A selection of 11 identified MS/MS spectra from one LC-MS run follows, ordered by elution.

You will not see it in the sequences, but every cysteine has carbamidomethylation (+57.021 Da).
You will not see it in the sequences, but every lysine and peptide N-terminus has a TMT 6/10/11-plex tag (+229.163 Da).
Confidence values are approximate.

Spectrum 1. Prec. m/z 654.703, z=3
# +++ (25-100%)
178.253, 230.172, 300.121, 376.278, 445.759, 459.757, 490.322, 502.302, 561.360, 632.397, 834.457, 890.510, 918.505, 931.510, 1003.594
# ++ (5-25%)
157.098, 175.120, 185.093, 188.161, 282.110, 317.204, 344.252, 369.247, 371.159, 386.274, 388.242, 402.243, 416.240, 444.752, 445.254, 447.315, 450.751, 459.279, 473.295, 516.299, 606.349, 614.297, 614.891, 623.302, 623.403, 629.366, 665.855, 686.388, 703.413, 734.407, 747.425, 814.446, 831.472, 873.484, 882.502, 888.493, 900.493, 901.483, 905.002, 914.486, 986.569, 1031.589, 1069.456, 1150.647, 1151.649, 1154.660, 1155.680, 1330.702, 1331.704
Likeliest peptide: RPYGQSIPSDAANK, confident
Ion assignments: 376.278: y1 | 490.322: y2 | 561.360: y3 | 632.397: y4 | 747.425: y5 | 834.457: y6 | 931.510: y7 | 386.274: b1 | 703.413: b4 | 831.472: b5 | 416.240: b5++ | 918.505: b6 | 459.757: b6++ | 1031.589: b7 | 516.299: b7++ | 1330.702: b10 | 665.855: b10++ | 473.295: y2-NH3 | 914.486: y7-NH3 | 629.366: b3-NH3 | 686.388: b4-NH3 | 814.446: b5-NH3 | 900.493: b6-H2O | 901.483: b6-NH3 | 450.751: b6-H2O++ | 890.510: a6 | 1003.594: a7 | 157.098: internal PS-CO | 185.093: internal PS | 282.110: internal PSD-H2O | 300.121: internal PSD | 371.159: internal PSDA | 230.172: cleaved tag | 1331.704: b10 iso1

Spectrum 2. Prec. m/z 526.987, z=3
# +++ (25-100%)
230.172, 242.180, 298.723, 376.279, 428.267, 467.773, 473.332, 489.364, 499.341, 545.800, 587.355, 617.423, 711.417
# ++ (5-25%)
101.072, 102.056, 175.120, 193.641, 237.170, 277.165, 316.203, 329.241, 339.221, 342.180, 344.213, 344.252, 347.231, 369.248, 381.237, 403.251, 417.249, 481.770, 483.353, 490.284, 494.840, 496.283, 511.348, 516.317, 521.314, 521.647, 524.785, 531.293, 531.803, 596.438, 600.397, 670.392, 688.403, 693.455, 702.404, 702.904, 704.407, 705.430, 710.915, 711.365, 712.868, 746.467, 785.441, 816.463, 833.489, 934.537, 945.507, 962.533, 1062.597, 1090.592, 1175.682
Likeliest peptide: RFATQEQIK, confident
Ion assignments: 376.279: y1 | 489.364: y2 | 617.423: y3 | 746.467: y4 | 193.641: b1++ | 705.430: b4 | 833.489: b5 | 417.249: b5++ | 962.533: b6 | 481.770: b6++ | 1090.592: b7 | 545.800: b7++ | 600.397: y3-NH3 | 1175.682: y8-H2O | 516.317: b2-NH3 | 587.355: b3-NH3 | 688.403: b4-NH3 | 344.213: b4-H2O++ | 816.463: b5-NH3 | 945.507: b6-NH3 | 934.537: a6 | 1062.597: a7 | 521.314: prec-NH3+++ | 101.072: Q immonium | 102.056: E immonium | 230.172: cleaved tag | 521.647: prec-NH3+++ iso1

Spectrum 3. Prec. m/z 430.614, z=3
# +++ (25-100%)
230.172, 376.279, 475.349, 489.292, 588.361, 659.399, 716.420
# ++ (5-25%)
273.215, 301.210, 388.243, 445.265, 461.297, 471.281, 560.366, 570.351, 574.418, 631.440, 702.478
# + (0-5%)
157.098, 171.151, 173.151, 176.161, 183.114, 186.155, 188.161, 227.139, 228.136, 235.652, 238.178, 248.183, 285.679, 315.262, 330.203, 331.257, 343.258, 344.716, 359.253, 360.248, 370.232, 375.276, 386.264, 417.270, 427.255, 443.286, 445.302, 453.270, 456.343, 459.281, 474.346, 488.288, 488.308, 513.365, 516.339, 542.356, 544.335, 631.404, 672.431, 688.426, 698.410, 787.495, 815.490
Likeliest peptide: ASTVAGVVK, confident
Ion assignments: 376.279: y1 | 475.349: y2 | 238.178: y2++ | 574.418: y3 | 631.440: y4 | 702.478: y5 | 301.210: b1 | 388.243: b2 | 489.292: b3 | 588.361: b4 | 659.399: b5 | 716.420: b6 | 815.490: b7 | 359.253: y1-NH3 | 443.286: y7-NH3++ | 370.232: b2-H2O | 471.281: b3-H2O | 570.351: b4-H2O | 698.410: b6-H2O | 273.215: a1 | 360.248: a2 | 461.297: a3 | 560.366: a4 | 631.404: a5 | 688.426: a6 | 787.495: a7 | 157.098: internal GV | 228.136: internal VAG | 230.172: cleaved tag

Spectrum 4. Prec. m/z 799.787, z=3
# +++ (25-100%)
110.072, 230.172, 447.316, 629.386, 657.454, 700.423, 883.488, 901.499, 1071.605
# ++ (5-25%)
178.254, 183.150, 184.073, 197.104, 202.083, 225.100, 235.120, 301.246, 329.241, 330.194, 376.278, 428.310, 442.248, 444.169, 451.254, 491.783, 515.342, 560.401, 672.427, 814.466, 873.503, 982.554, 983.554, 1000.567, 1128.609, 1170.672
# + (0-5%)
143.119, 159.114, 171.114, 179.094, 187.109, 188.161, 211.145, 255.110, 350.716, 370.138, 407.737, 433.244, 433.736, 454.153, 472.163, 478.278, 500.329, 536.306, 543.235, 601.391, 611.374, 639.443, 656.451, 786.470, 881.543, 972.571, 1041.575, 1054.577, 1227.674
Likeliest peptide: VVSNANSVAVVSCSHPLAK, confident
Ion assignments: 376.278: y1 | 447.316: y2 | 560.401: y3 | 657.454: y4 | 881.543: y6 | 1041.575: y7 | 1128.609: y8 | 1227.674: y9 | 329.241: b1 | 428.310: b2 | 515.342: b3 | 629.386: b4 | 700.423: b5 | 814.466: b6 | 901.499: b7 | 1000.567: b8 | 1071.605: b9 | 1170.672: b10 | 639.443: y4-H2O | 611.374: b4-H2O | 883.488: b7-H2O | 982.554: b8-H2O | 1054.577: b9-NH3 | 301.246: a1 | 601.391: a4 | 672.427: a5 | 786.470: a6 | 873.503: a7 | 972.571: a8 | 143.119: internal VA-CO | 159.114: internal VS-CO | 171.114: internal VA | 183.150: internal PL-CO | 184.073: internal SN-H2O | 187.109: internal VS | 197.104: internal SH-CO | 202.083: internal SN | 211.145: internal PL | 225.100: internal SH | 235.120: internal HP | 472.163: internal SCSH | 110.072: H immonium | 230.172: cleaved tag

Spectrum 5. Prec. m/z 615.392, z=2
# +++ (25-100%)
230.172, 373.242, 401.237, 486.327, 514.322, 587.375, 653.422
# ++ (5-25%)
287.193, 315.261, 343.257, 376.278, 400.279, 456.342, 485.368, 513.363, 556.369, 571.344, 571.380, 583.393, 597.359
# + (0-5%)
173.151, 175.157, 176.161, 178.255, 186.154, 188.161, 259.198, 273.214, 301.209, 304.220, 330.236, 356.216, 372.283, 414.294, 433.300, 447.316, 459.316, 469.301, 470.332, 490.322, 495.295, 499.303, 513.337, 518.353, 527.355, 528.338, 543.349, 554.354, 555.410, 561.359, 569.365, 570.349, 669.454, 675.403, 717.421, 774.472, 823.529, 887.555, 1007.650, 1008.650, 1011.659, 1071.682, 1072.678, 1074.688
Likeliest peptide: LGLPPM[Oxidation]K, probable
Ion assignments: 376.278: y1 | 717.421: y4 | 343.257: b1 | 400.279: b2 | 513.363: b3 | 459.316: y2-CH4SO | 556.369: y3-CH4SO | 653.422: y4-CH4SO | 823.529: y6-CH4SO | 315.261: a1 | 372.283: a2 | 485.368: a3 | 583.393: prec-CH4SO++ | 230.172: cleaved tag

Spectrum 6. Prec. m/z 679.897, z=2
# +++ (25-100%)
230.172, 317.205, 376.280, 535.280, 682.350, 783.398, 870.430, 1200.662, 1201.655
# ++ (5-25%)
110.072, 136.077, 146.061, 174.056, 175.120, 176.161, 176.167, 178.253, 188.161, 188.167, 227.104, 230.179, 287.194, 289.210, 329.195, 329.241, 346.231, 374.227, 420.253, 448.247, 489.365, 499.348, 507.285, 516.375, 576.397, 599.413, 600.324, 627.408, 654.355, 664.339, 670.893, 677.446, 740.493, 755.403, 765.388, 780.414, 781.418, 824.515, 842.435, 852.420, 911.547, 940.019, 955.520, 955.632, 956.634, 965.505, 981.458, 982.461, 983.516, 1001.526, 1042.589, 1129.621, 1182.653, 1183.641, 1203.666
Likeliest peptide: SMSFTSIK, confident
Ion assignments: 376.280: y1 | 489.365: y2 | 576.397: y3 | 677.446: y4 | 824.515: y5 | 911.547: y6 | 1042.589: y7 | 317.205: b1 | 448.247: b2 | 535.280: b3 | 682.350: b4 | 783.398: b5 | 870.430: b6 | 983.516: b7 | 664.339: b4-H2O | 765.388: b5-H2O | 852.420: b6-H2O | 965.505: b7-H2O | 289.210: a1 | 420.253: a2 | 507.285: a3 | 654.355: a4 | 755.403: a5 | 842.435: a6 | 955.520: a7 | 670.893: prec-H2O++ | 230.172: cleaved tag

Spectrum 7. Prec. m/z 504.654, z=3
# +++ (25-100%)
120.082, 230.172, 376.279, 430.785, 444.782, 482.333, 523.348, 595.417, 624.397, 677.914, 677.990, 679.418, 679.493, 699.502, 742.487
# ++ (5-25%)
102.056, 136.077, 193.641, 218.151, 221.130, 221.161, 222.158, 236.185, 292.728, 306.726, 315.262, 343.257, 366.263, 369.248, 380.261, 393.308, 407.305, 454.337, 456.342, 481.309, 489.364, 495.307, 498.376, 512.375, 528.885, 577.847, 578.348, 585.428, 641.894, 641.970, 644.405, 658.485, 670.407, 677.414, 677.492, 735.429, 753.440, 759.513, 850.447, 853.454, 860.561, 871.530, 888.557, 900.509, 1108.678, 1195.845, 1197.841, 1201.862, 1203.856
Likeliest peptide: RLLFETFK, confident
Ion assignments: 376.279: y1 | 523.348: y2 | 624.397: y3 | 753.440: y4 | 900.509: y5 | 193.641: b1++ | 306.726: b3++ | 759.513: b4 | 380.261: b4++ | 888.557: b5 | 444.782: b5++ | 495.307: b6++ | 735.429: y4-H2O | 1108.678: y7-H2O | 482.333: b2-NH3 | 595.417: b3-NH3 | 742.487: b4-NH3 | 871.530: b5-NH3 | 860.561: a5 | 102.056: E immonium | 120.082: F immonium | 230.172: cleaved tag

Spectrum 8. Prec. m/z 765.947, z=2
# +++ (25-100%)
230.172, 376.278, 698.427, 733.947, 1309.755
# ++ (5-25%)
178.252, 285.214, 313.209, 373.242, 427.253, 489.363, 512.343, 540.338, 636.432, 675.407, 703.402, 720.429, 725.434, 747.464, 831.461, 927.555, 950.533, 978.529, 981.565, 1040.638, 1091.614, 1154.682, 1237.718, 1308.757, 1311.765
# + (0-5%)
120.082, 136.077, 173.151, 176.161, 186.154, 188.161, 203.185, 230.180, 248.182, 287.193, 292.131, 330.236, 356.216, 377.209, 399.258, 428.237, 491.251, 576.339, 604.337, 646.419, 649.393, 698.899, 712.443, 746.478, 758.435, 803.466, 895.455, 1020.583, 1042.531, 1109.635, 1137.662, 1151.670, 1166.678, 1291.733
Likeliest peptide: M[Oxidation]NLYQFLK, confident
Ion assignments: 376.278: y1 | 489.363: y2 | 636.432: y3 | 927.555: y5 | 1040.638: y6 | 1154.682: y7 | 377.209: b1 | 491.251: b2 | 604.337: b3 | 895.455: b5 | 1042.531: b6 | 746.478: y4-H2O | 747.464: y4-NH3 | 1137.662: y7-NH3 | 427.253: b2-CH4SO | 540.338: b3-CH4SO | 703.402: b4-CH4SO | 831.461: b5-CH4SO | 978.529: b6-CH4SO | 1091.614: b7-CH4SO | 576.339: a3 | 733.947: prec-CH4SO++ | 120.082: F immonium | 136.077: Y immonium | 230.172: cleaved tag

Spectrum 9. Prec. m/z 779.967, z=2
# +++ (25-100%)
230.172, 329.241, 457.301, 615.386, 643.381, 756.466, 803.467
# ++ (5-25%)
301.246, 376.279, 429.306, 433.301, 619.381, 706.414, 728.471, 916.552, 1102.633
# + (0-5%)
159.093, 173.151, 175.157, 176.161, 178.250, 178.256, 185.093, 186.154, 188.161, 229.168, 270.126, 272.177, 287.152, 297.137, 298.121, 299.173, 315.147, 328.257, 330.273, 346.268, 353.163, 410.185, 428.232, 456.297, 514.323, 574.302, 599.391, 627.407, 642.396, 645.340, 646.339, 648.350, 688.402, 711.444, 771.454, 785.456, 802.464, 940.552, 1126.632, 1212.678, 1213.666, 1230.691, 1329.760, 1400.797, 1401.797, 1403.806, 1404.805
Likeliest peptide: VQWIPSWGK, confident
Ion assignments: 376.279: y1 | 433.301: y2 | 619.381: y3 | 706.414: y4 | 803.467: y5 | 916.552: y6 | 1102.633: y7 | 1230.691: y8 | 329.241: b1 | 457.301: b2 | 643.381: b3 | 756.466: b4 | 940.552: b6 | 1126.632: b7 | 688.402: y4-H2O | 785.456: y5-H2O | 1212.678: y8-H2O | 1213.666: y8-NH3 | 301.246: a1 | 429.306: a2 | 615.386: a3 | 728.471: a4 | 771.454: prec-NH3++ | 185.093: internal PS | 287.152: internal QW-CO | 315.147: internal QW | 428.232: internal QWI | 159.093: W immonium | 230.172: cleaved tag

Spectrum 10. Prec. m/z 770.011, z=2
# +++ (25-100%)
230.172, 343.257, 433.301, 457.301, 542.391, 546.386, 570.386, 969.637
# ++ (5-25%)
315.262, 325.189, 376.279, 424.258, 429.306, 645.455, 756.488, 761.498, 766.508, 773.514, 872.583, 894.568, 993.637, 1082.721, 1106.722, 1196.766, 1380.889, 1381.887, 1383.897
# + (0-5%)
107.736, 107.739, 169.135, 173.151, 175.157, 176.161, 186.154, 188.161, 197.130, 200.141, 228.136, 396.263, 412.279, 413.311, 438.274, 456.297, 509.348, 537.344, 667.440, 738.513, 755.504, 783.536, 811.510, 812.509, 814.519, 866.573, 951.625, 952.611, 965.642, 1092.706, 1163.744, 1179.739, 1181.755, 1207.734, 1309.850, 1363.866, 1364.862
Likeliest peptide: LNIPVQVLGK, confident
Ion assignments: 376.279: y1 | 433.301: y2 | 546.386: y3 | 645.455: y4 | 773.514: y5 | 872.583: y6 | 969.637: y7 | 1082.721: y8 | 1196.766: y9 | 343.257: b1 | 457.301: b2 | 570.386: b3 | 667.440: b4 | 766.508: b5 | 894.568: b6 | 993.637: b7 | 1106.722: b8 | 1163.744: b9 | 756.488: y5-NH3 | 952.611: y7-NH3 | 1179.739: y9-NH3 | 315.262: a1 | 429.306: a2 | 542.391: a3 | 738.513: a5 | 866.573: a6 | 965.642: a7 | 761.498: prec-NH3++ | 169.135: internal PV-CO | 197.130: internal PV | 200.141: internal NI-CO | 228.136: internal NI | 325.189: internal NIP | 424.258: internal NIPV | 438.274: internal IPVQ | 537.344: internal PVQVL | 230.172: cleaved tag

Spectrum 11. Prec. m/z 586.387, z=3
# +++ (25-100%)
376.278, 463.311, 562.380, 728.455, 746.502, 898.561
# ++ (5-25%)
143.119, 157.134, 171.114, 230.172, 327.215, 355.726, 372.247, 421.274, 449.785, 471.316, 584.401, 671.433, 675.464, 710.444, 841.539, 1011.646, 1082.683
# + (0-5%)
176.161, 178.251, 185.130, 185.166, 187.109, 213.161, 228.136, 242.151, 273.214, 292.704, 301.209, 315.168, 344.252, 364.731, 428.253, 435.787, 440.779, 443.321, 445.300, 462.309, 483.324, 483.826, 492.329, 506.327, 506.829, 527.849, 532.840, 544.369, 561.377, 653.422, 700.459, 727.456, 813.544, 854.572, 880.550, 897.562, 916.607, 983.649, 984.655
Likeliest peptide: AAVLSGLGIALVSK, confident
Ion assignments: 376.278: y1 | 463.311: y2 | 562.380: y3 | 675.464: y4 | 746.502: y5 | 916.607: y7 | 301.209: b1 | 372.247: b2 | 471.316: b3 | 584.401: b4 | 671.433: b5 | 728.455: b6 | 841.539: b7 | 898.561: b8 | 1011.646: b9 | 1082.683: b10 | 445.300: y2-H2O | 544.369: y3-H2O | 653.422: b5-H2O | 710.444: b6-H2O | 880.550: b8-H2O | 273.214: a1 | 344.252: a2 | 443.321: a3 | 700.459: a6 | 813.544: a7 | 983.649: a9 | 143.119: internal AV-CO | 157.134: internal IA-CO | 171.114: internal AV | 185.130: internal IA | 185.166: internal VL-CO | 187.109: internal VS | 213.161: internal VL | 228.136: internal GLG | 242.151: internal GIA | 315.168: internal SGLG | 230.172: cleaved tag | 984.655: a9 iso1

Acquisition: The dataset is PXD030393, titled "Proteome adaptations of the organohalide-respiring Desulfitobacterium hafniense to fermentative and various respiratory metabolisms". The analysed material came from Desulfitobacterium hafniense DCB-2. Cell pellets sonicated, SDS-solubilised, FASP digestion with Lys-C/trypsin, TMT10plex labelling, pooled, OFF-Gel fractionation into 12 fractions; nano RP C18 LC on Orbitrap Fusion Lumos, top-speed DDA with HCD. Recorded for this sample: strain: DCB-2; material: cells; extract: OFF-Gel peptide fraction; fraction: 12. Proteins were digested with trypsin. Setup: Orbitrap Fusion Lumos, HCD.